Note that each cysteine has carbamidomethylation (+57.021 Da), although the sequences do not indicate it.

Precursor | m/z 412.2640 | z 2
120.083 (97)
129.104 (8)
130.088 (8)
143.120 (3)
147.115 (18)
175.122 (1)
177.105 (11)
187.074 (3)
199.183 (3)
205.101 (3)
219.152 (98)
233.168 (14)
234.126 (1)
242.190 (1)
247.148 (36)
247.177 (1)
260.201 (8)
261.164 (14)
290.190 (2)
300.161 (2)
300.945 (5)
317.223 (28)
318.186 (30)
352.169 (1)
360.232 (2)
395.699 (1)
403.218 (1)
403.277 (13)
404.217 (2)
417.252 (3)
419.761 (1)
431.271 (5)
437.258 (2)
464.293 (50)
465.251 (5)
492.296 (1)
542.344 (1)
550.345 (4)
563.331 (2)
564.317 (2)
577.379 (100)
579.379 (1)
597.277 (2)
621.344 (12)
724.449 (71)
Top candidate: VFIFGIK 99%
Molecular formula: C43H66N8O8 | Theoretical neutral mass: 822.5004 Da | Precursor error: +15.9 ppm | Matched intensity: 89% | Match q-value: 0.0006 | Observed mass: 822.513 Da
Ion assignments: {"120.083": "imm F", "129.104": "y1-H2O", "130.088": "y1-NH3", "147.115": "y1", "177.105": "int(FG-CO)", "205.101": "int(FG)", "219.152": "a2", "233.168": "int(FI-CO)", "242.190": "y2-H2O", "247.148": "b2", "260.201": "y2", "261.164": "int(FI)", "317.223": "y3", "318.186": "int(IFG)", "360.232": "b3", "431.271": "int(IFGI)", "464.293": "y4", "577.379": "y5", "724.449": "y6"}

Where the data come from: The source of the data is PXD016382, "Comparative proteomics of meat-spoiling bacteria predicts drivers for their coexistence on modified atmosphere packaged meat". Protein cleavage by trypsin. Note that the data were acquired on Q Exactive HF-X with HCD fragmentation.